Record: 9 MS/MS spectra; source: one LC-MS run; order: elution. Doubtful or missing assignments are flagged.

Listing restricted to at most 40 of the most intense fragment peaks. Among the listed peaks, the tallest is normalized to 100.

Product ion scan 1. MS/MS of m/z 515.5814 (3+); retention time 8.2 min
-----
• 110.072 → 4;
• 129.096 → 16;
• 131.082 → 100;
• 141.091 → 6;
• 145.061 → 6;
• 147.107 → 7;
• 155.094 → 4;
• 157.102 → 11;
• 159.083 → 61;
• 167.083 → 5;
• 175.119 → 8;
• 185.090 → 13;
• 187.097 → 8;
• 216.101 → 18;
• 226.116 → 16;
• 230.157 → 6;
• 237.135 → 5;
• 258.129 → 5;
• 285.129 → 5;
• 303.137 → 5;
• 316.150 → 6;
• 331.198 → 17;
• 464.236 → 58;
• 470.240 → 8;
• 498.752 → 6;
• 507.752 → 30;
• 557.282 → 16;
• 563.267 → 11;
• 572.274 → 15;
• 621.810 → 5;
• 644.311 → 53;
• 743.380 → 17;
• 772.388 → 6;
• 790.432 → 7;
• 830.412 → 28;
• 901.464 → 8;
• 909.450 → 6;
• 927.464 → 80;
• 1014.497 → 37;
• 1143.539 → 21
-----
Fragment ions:
ion	m/z
imm. H	110.072
a2	131.082
int(GS)	145.061
int(SP-H2O)	167.083
y1	175.119
int(SP)	185.090
int(SVE)	316.150
y8^2+	464.236
y9-H2O^2+	498.752
y9^2+	507.752
y4	557.282
y10-H2O^2+	563.267
y10^2+	572.274
y11^2+	621.810
y5	644.311
y6	743.380
y7	830.412
y8-H2O	909.450
y8	927.464
y9	1014.497
y10	1143.539
Putative peptide: SAGSVESPSVSSTH(+57.02)R
Match probability: 70%
Competing matches: -
Precursor neutral mass: 1543.722 Da

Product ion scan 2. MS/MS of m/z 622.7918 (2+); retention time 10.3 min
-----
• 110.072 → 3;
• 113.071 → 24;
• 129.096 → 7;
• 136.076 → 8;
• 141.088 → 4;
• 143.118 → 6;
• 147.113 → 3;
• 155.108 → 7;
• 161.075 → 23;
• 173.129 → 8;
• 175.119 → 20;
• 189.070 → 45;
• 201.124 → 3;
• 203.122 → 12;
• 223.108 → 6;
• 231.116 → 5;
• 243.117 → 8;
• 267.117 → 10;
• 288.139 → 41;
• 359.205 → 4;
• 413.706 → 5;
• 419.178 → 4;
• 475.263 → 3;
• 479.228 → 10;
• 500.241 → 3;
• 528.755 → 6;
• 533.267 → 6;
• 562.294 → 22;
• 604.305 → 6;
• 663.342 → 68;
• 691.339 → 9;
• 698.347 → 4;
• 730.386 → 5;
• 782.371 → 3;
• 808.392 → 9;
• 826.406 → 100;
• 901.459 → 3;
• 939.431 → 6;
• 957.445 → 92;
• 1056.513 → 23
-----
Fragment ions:
ion	m/z
imm. Y	136.076
a2	161.075
y1	175.119
b2	189.070
int(MV-CO)	203.122
int(MV)	231.116
b3	288.139
y6^2+	413.706
b4	419.178
y3	475.263
y7^2+	479.228
y4	562.294
y5	663.342
y6-H2O	808.392
y6	826.406
y7-H2O	939.431
y7	957.445
y8	1056.513
Putative peptide: GMVMYTSK(+57.02)DR
Match probability: 60%
Competing matches: GMVMYTSKD(+57.02)R (15%)
Precursor neutral mass: 1243.569 Da

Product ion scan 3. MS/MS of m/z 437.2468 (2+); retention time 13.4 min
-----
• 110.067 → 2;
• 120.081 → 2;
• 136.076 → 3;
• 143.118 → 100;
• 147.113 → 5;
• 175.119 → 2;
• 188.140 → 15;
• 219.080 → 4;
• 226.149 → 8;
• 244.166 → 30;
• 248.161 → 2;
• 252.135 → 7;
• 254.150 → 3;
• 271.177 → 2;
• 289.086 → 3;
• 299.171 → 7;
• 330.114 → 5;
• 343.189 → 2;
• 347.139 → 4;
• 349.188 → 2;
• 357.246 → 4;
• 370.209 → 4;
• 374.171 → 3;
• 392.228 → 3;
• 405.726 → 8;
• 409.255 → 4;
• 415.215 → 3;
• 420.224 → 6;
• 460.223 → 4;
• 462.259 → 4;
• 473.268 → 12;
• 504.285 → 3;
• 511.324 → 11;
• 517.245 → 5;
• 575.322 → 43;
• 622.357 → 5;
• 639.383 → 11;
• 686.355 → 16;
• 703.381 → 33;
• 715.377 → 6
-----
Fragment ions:
ion	m/z
a1	143.118
y1	147.113
int(AM(+15.99))	219.080
y2	244.166
a2	271.177
b2	299.171
int(QAM(+15.99))	347.139
y3	357.246
b3	370.209
int(QAM(+15.99)I)	460.223
y4	504.285
y5-CH4SO	511.324
b4	517.245
y5	575.322
y6-CH4SO	639.383
y6-NH3	686.355
y6	703.381
Putative peptide: (+57.02)-IQAM(+15.99)IPK
Match probability: 90%
Competing matches: -
Modified residues: carbamidomethylation on the N-terminus and oxidation on M4
Explained intensity: 72%
Precursor neutral mass: 872.479 Da

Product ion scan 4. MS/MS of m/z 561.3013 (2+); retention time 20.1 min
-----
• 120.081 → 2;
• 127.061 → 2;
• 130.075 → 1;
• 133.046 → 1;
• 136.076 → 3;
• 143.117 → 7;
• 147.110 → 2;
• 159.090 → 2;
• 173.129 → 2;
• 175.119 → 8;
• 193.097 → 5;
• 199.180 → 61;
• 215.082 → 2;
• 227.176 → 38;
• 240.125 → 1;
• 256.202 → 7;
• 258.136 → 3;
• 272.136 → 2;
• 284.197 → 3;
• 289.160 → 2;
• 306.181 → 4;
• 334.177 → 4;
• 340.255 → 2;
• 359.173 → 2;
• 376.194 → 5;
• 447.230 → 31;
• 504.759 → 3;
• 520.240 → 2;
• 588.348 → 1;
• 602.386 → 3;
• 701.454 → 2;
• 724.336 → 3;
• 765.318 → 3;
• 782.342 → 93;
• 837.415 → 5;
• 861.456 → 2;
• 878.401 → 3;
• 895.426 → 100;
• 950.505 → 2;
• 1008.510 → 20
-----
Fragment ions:
ion	m/z
imm. Y	136.076
y1	175.119
a2	199.180
b2	227.176
y2-NH3	272.136
y2	289.160
y3	376.194
y4	447.230
y8^2+	504.759
int(IYD(+57.02)A)	520.240
y6-NH3	765.318
y6	782.342
y7-NH3	878.401
y7	895.426
y8	1008.510
Putative peptide: LLIYD(+57.02)ASNR
Match probability: 75%
Competing matches: -
Precursor neutral mass: 1120.588 Da

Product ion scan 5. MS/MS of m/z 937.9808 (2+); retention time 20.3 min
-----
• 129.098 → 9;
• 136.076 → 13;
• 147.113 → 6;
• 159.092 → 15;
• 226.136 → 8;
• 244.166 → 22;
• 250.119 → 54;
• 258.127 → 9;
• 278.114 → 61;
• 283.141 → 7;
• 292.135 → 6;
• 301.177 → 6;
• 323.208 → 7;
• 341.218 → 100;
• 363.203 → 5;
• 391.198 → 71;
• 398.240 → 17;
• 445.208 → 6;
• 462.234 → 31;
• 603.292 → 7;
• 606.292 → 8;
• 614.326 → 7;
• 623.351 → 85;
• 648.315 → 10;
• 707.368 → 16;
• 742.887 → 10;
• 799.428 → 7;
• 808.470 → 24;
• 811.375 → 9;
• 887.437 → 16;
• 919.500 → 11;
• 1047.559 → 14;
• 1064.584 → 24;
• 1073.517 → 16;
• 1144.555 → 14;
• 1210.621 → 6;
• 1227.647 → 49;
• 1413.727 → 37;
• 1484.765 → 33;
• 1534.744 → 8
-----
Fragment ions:
ion	m/z
imm. Y	136.076
y1	147.113
imm. W	159.092
y2	244.166
a2	250.119
b2	278.114
int(PGQ)	283.141
y3-H2O	323.208
y3	341.218
a3	363.203
b3	391.198
b4-NH3	445.208
b4	462.234
y10^2+	614.326
y6	623.351
b5	648.315
y11^2+	707.368
y12^2+	742.887
y13^2+	799.428
y7	808.470
b6	811.375
y8-NH3	919.500
y9-NH3	1047.559
y9	1064.584
y10-NH3	1210.621
y10	1227.647
y11	1413.727
y12	1484.765
b12	1534.744
Putative peptide: NYLAWYQQK(+57.02)PGQPPK
Match probability: 90%
Competing matches: -
Modified residues: carbamidomethylation on K9
Explained intensity: 87%
Precursor neutral mass: 1873.947 Da

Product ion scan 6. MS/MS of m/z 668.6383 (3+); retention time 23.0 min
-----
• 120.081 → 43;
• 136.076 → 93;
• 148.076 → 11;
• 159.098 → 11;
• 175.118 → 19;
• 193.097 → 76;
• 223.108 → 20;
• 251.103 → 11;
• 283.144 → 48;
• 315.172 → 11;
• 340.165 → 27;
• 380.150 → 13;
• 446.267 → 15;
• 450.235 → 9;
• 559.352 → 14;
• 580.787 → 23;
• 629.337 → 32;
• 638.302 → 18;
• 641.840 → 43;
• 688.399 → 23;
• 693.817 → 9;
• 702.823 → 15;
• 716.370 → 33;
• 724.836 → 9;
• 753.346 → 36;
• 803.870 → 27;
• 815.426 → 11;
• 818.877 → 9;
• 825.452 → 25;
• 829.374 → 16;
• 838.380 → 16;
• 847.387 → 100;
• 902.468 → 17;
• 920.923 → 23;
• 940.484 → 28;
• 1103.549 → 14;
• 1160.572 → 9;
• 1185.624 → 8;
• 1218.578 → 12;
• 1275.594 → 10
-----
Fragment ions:
ion	m/z
imm. F	120.081
imm. Y	136.076
y1	175.118
a2	283.144
y4	446.267
y5	559.352
y10^2+	638.302
y6	688.399
y11-H2O^2+	693.817
y11^2+	702.823
y12^2+	753.346
y13^2+	803.870
y7	825.452
y14-H2O^2+	838.380
y14^2+	847.387
y15^2+	920.923
y8	940.484
y9	1103.549
y10	1275.594
Putative peptide: YFSTTED(+57.02)YDHEITGLR
Match probability: 45%
Competing matches: YFSTTEDYD(+57.02)HEITGLR (15%)
Precursor neutral mass: 2002.893 Da

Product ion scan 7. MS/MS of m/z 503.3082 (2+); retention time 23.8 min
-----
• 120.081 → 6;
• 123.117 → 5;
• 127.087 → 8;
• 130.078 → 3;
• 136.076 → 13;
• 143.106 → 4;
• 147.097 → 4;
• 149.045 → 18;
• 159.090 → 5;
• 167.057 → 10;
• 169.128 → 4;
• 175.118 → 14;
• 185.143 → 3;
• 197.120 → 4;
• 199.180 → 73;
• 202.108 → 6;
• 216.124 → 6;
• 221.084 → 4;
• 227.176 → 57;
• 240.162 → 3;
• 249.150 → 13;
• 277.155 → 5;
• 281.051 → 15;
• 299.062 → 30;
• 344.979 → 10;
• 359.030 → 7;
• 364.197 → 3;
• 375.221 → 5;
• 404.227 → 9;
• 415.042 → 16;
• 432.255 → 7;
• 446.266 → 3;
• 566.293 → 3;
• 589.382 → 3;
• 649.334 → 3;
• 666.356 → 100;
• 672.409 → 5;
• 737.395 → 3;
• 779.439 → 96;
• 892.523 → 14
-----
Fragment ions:
ion	m/z
imm. Y	136.076
y1	175.118
a2	199.180
b2	227.176
int(IY)	277.155
y4	446.266
y6-NH3	649.334
y6	666.356
y7	779.439
y8	892.523
Putative peptide: LLIYGASIR
Match probability: 85%
Competing matches: -
Modified residues: none
Explained intensity: 63%
Precursor neutral mass: 1004.602 Da

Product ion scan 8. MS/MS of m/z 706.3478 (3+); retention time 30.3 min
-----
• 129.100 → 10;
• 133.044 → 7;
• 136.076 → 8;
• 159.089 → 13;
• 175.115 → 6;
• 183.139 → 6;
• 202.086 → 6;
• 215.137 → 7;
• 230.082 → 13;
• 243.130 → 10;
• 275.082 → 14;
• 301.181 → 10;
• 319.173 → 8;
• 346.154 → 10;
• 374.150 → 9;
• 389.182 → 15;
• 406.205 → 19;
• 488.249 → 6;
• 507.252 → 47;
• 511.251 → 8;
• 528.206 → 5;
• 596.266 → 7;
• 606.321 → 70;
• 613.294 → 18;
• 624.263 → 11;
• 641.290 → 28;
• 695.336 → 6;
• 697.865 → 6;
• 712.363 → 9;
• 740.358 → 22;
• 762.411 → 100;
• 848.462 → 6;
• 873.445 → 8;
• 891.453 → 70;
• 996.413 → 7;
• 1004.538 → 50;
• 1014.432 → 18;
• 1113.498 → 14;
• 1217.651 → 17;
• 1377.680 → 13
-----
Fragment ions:
ion	m/z
imm. C(cam)	133.044
int(C(+57.02)GG)	275.082
y3	319.173
int(VC(+57.02)GG)	374.150
y4-NH3	389.182
y4	406.205
y5	507.252
b6	528.206
y6	606.321
a7	613.294
b7	641.290
a8	712.363
b8	740.358
y8	762.411
y9-H2O	873.445
y9	891.453
b11-H2O	996.413
y10	1004.538
b11	1014.432
b12	1113.498
y13	1217.651
y14	1377.680
Putative peptide: (+57.02)-GDSGGPLVC(+57.02)GGVLEGVVTSGSR
Match probability: 55%
Competing matches: GD(+57.02)SGGPLVC(+57.02)GGVLEGVVTSGSR (15%)
Precursor neutral mass: 2116.022 Da

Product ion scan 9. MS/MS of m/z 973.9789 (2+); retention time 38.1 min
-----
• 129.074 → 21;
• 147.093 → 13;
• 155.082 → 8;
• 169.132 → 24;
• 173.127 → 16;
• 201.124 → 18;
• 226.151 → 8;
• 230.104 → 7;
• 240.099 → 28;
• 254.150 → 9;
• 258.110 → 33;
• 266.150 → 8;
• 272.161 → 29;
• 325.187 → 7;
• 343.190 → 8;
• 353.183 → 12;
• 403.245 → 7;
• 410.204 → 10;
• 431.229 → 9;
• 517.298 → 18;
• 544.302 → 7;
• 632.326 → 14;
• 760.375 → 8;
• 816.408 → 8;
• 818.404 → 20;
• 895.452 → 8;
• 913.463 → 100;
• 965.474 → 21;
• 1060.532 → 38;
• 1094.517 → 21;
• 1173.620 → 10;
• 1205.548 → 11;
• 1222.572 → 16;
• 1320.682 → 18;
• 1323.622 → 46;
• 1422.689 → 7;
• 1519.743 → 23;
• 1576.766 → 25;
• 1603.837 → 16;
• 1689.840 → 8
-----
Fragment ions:
ion	m/z
int(GP)	155.082
int(VT-CO)	173.127
int(VT)	201.124
b2-H2O	240.099
int(GPV)	254.150
b2	258.110
y2-H2O	272.161
b3-H2O	353.183
b4-H2O	410.204
y4	517.298
y5	632.326
y12^2+	760.375
y6	818.404
y7	965.474
y8	1094.517
y9-NH3	1205.548
y9	1222.572
y10	1323.622
y11	1422.689
y12	1519.743
y13	1576.766
y14	1689.840
Putative peptide: EQLGPVTQEFWDNLE(+14.02)K
Match probability: 90%
Competing matches: -
Modified residues: methylation on E15
Explained intensity: 56%
Precursor neutral mass: 1945.943 Da

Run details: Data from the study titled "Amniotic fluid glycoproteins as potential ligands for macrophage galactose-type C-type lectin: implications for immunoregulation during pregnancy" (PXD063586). Taxonomy: Homo sapiens. Sample conditions: material: amniotic fluid. The protein sample was treated with trypsin for digestion. Analysis was carried out on Orbitrap Exploris 480.